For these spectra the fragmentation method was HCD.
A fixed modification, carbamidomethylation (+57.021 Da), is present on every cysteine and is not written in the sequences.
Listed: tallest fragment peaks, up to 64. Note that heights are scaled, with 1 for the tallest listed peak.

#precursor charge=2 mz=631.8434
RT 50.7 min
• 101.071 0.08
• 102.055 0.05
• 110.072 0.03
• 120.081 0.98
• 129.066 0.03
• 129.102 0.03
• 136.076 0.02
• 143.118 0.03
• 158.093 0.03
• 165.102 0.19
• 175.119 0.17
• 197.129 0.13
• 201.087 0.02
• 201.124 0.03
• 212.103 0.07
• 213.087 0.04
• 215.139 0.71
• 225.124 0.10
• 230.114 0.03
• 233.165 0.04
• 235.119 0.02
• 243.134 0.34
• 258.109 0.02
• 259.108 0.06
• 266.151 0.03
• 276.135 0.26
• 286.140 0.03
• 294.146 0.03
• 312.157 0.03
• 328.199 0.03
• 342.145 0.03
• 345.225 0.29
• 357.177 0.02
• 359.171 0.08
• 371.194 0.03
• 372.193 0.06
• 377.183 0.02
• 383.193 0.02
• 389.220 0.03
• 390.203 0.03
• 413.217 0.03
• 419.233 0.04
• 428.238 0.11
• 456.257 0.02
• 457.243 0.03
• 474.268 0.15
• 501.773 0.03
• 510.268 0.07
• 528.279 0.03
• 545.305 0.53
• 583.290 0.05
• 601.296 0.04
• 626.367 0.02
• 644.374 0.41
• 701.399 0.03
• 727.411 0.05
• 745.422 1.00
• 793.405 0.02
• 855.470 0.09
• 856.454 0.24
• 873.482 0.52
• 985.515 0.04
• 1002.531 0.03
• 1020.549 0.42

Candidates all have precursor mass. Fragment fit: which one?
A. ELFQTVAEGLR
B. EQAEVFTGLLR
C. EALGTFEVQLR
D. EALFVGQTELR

A, peptide ELFQTVAEGLR. In terms of matched b and y ions, the counts are 10 for A, 2 for B, 4 for C and 2 for D.

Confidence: 99%
Ion assignments: 175.119 is y1; 345.225 is y3; 474.268 is y4; 545.305 is y5; 644.374 is y6; 745.422 is y7; 873.482 is y8; 1020.549 is y9; 243.134 is b2; 390.203 is b3; 158.093 is y1-NH3; 328.199 is y3-NH3; 456.257 is y4-H2O; 457.243 is y4-NH3; 528.279 is y5-NH3; 626.367 is y6-H2O; 727.411 is y7-H2O; 855.470 is y8-H2O; 856.454 is y8-NH3; 428.238 is y8-H2O²⁺; 1002.531 is y9-H2O; 501.773 is y9-H2O²⁺; 225.124 is b2-H2O; 372.193 is b3-H2O; 601.296 is b5-H2O; 102.055 is a1; 215.139 is a2; 201.087 is internal-AE; 201.124 is internal-TV; 212.103 is internal-QT-H2O; 230.114 is internal-QT; 258.109 is internal-AEG; 276.135 is internal-FQ; 357.177 is internal-VAEG; 359.171 is internal-FQT-H2O; 371.194 is internal-AEGL; 377.183 is internal-FQT; 389.220 is internal-LFQ; 101.071 is immonium Q; 120.081 is immonium F